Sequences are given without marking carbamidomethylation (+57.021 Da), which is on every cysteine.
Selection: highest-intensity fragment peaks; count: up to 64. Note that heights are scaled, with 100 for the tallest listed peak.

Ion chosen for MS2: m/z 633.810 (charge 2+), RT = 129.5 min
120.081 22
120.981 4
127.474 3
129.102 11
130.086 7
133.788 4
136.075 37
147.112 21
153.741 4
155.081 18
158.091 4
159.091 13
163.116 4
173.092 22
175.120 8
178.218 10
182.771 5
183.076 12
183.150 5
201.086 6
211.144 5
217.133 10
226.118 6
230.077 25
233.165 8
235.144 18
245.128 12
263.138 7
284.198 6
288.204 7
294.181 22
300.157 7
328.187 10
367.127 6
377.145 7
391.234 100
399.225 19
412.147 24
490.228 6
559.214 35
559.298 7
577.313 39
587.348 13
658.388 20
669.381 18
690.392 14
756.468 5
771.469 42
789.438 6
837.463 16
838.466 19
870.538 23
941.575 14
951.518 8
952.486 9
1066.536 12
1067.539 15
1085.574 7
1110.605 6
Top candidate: AEDIEQMRFK - highly likely, 90%
PTMs: none; Chemical formula: C54H87N15O18S; Monoisotopic mass: 1265.6074 Da; Protein's organism: Homo sapiens; Precursor neutral mass: 1265.605 Da
Annotation: 147.112 (y1) | 294.181 (y2) | 951.518 (y7) | 1066.536 (y8) | 201.086 (b2) | 129.102 (y1-H2O) | 130.086 (y1-NH3) | 183.076 (b2-H2O) | 173.092 (a2) | 120.081 (immonium F) | 1067.539 (y8 isotope)

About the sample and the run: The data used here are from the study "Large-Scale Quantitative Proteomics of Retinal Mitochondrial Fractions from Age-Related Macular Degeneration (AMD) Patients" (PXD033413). Source species: Homo sapiens. Experimental condition: material: retinal pigment epithelium, organelle-enriched fraction; clinical group: early AMD (Minnesota Grading System stage 2). For digestion, trypsin was used. MS used: Orbitrap Fusion Lumos.